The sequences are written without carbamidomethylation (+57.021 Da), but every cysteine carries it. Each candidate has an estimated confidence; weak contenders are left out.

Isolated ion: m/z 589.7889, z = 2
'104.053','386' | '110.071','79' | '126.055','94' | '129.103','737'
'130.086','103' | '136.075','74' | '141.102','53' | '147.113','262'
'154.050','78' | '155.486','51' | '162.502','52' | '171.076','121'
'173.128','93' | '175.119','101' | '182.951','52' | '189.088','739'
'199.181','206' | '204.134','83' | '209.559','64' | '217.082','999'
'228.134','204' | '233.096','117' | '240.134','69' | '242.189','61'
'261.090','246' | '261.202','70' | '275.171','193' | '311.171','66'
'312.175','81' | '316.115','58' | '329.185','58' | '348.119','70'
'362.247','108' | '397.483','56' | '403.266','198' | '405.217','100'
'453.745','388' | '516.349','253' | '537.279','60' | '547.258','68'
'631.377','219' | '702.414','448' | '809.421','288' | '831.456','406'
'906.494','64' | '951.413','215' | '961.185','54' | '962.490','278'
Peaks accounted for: immonium M (104.053); y1-H2O (129.103); y1-NH3 (130.086); y1 (147.113); a2 (189.088); y2 (204.134); b2 (217.082); internal EM-CO (233.096); internal EM (261.090); y3 (275.171); internal EAD (316.115); b3 (348.119); y4 (403.266); y5 (516.349); y6 (631.377); y7 (702.414); y8 (831.456); y9 (962.490)
Best match: SEMEADIKAGK
Reliability: very high, 99%
Chemical formula: C48H83N13O19S | Calculated mass: 1177.5649 Da | Precursor error: -1.4 ppm | Share of listed intensity explained: 65% | Backbone bonds with an ion: 9 of 10 | From protein: Protein PALS2 (PALS2, Q9NZW5) | Measured neutral mass: 1177.563 Da

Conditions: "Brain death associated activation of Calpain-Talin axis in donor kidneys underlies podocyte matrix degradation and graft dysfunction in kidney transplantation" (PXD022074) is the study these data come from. The sample is from Homo sapiens. Recorded for this sample: run type: fraction series; material: kidney cortex biopsy, pooled; fraction: gel slice 12. Peptides were generated by digestion with trypsin. The spectra were recorded on Q Exactive HF.